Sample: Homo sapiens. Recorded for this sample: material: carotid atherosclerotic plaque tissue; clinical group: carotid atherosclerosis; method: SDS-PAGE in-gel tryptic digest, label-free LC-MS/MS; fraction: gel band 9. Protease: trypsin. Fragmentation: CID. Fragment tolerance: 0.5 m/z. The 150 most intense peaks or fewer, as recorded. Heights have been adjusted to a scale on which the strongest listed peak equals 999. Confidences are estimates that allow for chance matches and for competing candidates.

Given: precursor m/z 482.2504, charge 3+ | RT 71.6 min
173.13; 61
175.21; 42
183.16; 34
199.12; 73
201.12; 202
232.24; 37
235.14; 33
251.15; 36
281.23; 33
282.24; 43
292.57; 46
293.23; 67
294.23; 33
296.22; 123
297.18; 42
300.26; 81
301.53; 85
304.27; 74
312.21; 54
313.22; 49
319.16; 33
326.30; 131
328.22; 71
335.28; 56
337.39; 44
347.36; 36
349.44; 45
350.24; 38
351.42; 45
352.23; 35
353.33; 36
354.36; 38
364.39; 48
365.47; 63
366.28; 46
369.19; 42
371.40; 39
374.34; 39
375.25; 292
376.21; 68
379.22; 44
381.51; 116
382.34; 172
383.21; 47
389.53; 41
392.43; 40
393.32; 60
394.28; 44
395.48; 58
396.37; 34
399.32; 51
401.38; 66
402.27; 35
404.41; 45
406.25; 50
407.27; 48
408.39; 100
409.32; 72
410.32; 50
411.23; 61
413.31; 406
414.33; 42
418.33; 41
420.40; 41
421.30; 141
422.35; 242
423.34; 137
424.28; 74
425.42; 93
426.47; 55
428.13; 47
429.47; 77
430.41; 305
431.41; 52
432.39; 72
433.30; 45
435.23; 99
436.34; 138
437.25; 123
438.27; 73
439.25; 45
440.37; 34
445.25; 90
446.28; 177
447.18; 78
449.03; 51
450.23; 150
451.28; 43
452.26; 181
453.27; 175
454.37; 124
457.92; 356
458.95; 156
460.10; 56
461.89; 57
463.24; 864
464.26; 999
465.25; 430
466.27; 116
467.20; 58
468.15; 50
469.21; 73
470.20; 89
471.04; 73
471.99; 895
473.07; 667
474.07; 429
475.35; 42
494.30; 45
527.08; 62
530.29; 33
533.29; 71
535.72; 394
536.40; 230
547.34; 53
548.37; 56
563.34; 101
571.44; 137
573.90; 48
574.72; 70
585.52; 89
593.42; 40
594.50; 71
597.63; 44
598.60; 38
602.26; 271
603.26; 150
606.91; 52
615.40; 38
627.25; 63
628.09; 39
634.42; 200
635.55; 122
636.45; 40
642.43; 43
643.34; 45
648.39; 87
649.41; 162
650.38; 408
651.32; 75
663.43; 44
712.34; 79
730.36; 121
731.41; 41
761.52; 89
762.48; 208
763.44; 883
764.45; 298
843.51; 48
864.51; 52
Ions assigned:
- y3+, 375.25
- y5+, 602.26
- b5+, 643.34
- b6+, 730.36
- b7++, 422.35
- b9++, 535.72
- b7-H2O++, 413.31
- b10++ or y10-H2O++, 571.44
- y3+ isotope, 376.21
- b6+ isotope, 731.41
Shortlist:
#1 RELDESLQVAER - 0.90
#2 EAEKQEEKQIGR - 0.05
More than one sequence is compatible with the scan.
Chemical formula: C59H101N19O23
Theoretical neutral mass: 1443.7318 Da
Intensity explained: 11%
Cleavages seen: 4 of 11
Neutral mass: 1443.729 Da
Stretches of unproven order: R1-E5, Q8-V9, A10-R12